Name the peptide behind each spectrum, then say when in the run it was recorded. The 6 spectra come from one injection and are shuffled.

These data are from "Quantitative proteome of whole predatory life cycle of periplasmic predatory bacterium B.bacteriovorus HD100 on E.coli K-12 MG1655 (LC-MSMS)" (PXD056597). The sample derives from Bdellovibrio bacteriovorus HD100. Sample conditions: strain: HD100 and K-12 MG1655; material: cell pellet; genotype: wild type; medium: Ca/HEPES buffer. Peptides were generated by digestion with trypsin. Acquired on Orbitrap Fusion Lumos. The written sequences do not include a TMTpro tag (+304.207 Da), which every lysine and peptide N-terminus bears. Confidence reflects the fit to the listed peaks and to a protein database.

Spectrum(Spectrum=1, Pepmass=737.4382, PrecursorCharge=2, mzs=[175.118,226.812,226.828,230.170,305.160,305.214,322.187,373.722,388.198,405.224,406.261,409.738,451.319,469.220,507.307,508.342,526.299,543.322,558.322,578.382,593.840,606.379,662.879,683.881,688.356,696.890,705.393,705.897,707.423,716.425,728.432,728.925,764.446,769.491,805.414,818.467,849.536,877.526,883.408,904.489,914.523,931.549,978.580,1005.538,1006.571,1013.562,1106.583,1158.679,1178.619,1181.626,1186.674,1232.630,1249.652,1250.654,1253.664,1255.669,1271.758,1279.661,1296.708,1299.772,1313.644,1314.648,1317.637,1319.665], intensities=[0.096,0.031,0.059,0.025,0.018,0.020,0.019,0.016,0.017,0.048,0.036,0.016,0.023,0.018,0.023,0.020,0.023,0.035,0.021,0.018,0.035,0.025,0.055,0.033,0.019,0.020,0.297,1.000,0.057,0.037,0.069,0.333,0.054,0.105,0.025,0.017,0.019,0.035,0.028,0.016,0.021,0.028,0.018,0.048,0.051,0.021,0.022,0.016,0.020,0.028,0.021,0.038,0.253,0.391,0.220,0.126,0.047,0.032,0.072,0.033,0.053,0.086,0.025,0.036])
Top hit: REDLIPSALR
Confidence: very strong
Annotated peaks:
175.118  y1
305.214  cleaved tag
526.299  y5-NH3
543.322  y5
558.322  b7²⁺
593.840  b8²⁺
688.356  b3-NH3
728.432  parent-H2O²⁺
728.925  parent-NH3²⁺
769.491  y7
818.467  b4
914.523  b5-NH3
931.549  b5
1013.562  y9
1158.679  a8
1186.674  b8
tR = 59.5 min

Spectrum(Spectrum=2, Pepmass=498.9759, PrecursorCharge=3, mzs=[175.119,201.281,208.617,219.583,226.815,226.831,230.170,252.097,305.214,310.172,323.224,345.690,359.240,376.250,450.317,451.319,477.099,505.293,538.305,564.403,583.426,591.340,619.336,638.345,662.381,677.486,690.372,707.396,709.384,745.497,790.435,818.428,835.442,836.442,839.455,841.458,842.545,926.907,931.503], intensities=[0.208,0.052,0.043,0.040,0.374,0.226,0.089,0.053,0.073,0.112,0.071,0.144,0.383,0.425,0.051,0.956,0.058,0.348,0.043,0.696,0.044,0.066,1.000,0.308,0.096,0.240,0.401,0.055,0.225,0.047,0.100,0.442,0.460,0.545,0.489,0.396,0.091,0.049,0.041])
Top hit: AENAQLIK
Confidence: very strong
Annotated peaks:
305.214  cleaved tag
376.250  b1
451.319  y1
505.293  b2
564.403  y2
591.340  a3
619.336  b3
662.381  a4
677.486  y3
690.372  b4
790.435  a5
818.428  b5
tR = 54.0 min

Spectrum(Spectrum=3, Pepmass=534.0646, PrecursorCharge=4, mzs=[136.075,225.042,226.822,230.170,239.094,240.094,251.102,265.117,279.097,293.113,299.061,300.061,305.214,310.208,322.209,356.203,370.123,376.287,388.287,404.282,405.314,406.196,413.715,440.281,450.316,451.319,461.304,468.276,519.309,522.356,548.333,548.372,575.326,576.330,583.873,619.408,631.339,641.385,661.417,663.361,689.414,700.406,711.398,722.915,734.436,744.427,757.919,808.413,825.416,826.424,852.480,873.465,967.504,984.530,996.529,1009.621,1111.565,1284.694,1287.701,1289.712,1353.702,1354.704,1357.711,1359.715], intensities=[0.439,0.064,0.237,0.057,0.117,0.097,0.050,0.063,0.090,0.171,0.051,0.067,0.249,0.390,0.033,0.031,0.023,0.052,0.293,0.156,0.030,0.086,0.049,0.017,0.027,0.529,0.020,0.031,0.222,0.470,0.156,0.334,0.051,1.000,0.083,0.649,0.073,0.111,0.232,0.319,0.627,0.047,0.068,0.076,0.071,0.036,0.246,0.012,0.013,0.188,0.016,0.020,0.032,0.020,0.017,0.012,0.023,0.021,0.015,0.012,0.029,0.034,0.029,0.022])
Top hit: VDGIYDKDPAK
Confidence: very strong
Annotated peaks:
136.075  imm Y
251.102  int(YD-CO)
279.097  int(YD)
305.214  cleaved tag
310.208  y3²⁺
376.287  a1
404.282  b1
451.319  y1
519.309  b2
522.356  y2
548.333  a3
576.330  b3
583.873  y5²⁺
619.408  y3
641.385  y6²⁺
661.417  a4
663.361  int(DKD)
689.414  b4
700.406  b7²⁺
711.398  int(YDK)
722.915  y7²⁺
734.436  y4
757.919  b8²⁺
826.424  int(YDKD)
852.480  b5
967.504  b6
tR = 58.1 min

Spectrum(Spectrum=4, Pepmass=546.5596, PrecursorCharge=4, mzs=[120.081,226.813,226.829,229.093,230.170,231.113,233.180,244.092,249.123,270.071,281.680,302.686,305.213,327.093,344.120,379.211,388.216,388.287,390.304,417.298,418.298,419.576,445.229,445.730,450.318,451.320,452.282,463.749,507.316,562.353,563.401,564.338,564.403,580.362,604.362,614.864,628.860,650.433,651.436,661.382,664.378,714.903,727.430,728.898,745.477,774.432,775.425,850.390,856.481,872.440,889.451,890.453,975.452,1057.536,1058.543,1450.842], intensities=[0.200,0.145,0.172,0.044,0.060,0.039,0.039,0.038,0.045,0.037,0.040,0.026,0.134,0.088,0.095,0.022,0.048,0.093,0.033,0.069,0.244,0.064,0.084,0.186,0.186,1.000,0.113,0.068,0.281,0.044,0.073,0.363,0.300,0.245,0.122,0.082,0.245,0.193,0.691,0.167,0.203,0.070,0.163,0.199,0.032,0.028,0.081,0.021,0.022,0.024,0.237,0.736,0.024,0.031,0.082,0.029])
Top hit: FEKNEAEFEK
Confidence: very strong
Annotated peaks:
120.081  imm F
281.680  y2-H2O²⁺
305.213  cleaved tag
451.320  y1
452.282  b1
507.316  b3²⁺
562.353  y2-H2O
564.338  b4²⁺
580.362  y2
628.860  b5²⁺
664.378  b6²⁺
727.430  y3
728.898  b7²⁺
Likely interfering peptide: LEGGNDVSLK, 3+, precursor 547.32. Ions: y2 564.403, b3 604.362, y3 651.436, b4 661.382, b5 775.425, b6 890.453
tR = 59.3 min

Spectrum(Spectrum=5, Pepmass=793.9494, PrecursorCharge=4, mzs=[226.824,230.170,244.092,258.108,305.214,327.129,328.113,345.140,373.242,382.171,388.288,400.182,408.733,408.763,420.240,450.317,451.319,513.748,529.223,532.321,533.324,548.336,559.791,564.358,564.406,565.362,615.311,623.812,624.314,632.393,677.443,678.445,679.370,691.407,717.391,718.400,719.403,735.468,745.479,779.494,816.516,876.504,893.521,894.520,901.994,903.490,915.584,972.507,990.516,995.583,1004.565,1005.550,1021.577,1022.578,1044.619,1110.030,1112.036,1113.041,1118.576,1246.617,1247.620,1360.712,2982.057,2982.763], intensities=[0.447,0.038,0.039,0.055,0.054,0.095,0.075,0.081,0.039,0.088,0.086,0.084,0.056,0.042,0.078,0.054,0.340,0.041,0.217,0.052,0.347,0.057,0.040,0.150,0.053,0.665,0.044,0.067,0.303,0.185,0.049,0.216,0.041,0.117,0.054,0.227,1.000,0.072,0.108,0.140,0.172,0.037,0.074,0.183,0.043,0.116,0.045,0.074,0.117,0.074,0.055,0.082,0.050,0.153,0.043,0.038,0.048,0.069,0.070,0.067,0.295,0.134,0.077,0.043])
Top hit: EVVLAVEGPTAEMKDPYGNIK
Confidence: very strong
Annotated peaks:
305.214  cleaved tag
451.319  y1
533.324  b2
564.406  y2
632.393  b3
678.445  y3
735.468  y4
745.479  b4
816.516  b5
901.994  y10²⁺
915.584  b6
995.583  y6
1044.619  b7
Likely interfering peptide: DIWPSSQEIQDTINK, 3+, precursor 794.76. Ions: y2 565.362, b3 719.403, y4 779.494, y5 894.520, b5 903.490, b6 990.516, y6 1022.578, b7 1118.576, b8 1247.620, b9 1360.712
tR = 79.5 min

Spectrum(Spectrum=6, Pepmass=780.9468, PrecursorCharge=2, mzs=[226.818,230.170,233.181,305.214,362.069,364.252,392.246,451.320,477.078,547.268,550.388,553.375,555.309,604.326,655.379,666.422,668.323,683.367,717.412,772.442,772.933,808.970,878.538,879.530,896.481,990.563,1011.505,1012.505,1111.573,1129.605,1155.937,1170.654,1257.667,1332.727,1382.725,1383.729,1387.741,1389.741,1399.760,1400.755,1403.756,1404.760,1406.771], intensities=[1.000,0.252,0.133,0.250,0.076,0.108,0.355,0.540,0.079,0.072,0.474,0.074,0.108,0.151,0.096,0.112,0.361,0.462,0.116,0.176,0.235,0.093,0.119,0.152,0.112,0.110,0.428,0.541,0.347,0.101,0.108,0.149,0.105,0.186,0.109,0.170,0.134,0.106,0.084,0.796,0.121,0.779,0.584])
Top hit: SYQVNDVK
Confidence: very strong
Annotated peaks:
305.214  cleaved tag
364.252  a1
392.246  b1
451.320  y1
550.388  y2
555.309  b2
655.379  a3
683.367  b3
896.481  b5
1011.505  b6
1012.505  b6 iso1
tR = 48.6 min